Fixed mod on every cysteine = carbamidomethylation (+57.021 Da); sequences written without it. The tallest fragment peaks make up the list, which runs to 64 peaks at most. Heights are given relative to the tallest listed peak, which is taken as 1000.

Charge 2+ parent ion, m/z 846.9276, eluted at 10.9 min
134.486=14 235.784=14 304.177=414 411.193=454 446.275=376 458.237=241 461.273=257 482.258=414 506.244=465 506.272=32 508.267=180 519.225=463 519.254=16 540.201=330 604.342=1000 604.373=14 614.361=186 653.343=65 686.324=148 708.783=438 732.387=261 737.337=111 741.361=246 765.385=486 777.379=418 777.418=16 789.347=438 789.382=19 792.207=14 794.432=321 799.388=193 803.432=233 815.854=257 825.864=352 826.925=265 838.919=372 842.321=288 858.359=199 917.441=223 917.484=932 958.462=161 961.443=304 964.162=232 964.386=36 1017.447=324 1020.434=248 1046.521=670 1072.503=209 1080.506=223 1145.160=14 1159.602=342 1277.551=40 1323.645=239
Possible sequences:
- FLSGELENAQSTLQR [90%]
PTMs: none; Explained intensity: 28%; Bonds covered: 6 of 14; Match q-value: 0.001; Species: Mus musculus; Order taken from the database: F1-E5, S11-R15
Fragment ions: 604.342 (y_5), 917.484 (y_8), 1046.521 (y_9), 1159.602 (y_10), 961.443 (b_9), 732.387 (y_6), 803.432 (y_7), 1072.503 (b_10-NH3)

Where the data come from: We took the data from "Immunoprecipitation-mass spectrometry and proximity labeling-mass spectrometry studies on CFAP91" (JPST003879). Source organism: Mus musculus. Conditions of this sample: method: nanoLC-MS/MS, timsTOF Pro. The enzyme used for digestion was trypsin.